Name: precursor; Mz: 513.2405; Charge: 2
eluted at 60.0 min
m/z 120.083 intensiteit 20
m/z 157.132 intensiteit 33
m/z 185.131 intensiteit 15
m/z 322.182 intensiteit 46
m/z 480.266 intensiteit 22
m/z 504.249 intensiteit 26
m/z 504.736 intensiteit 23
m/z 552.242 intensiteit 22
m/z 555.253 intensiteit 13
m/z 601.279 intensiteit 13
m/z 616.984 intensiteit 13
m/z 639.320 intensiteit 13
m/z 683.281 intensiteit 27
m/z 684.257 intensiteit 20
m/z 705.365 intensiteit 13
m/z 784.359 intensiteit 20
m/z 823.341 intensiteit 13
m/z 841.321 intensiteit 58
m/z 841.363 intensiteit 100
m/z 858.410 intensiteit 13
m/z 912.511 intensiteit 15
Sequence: ALGTMDDFR (confidence 99%)
Mods: none
Chemical formula: C43H68N12O15S
Monoisotopic mass: 1024.4648 Da
Backbone bonds with an ion: 4 of 8
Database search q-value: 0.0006
From protein: Neutral and basic amino acid transport protein rBAT (D915_002683, A0A4E0RG73)
Protein's organism: Fasciola hepatica
Identified fragments: 322.182 y2 +FR; 552.242 y4 +DD; 683.281 y5 +M; 841.363 y7 +GT; 185.131 b2 +AL; 823.341 y7-H2O; 157.132 a2; 504.736 prec-NH3++; 120.083 immonium F

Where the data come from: The sample was sourced from Fasciola hepatica. The sample: material: extracellular vesicles from excretory-secretory products; time: adult stage, 5 h culture; extract: gravity flow dialysis isolation. Digestion: trypsin.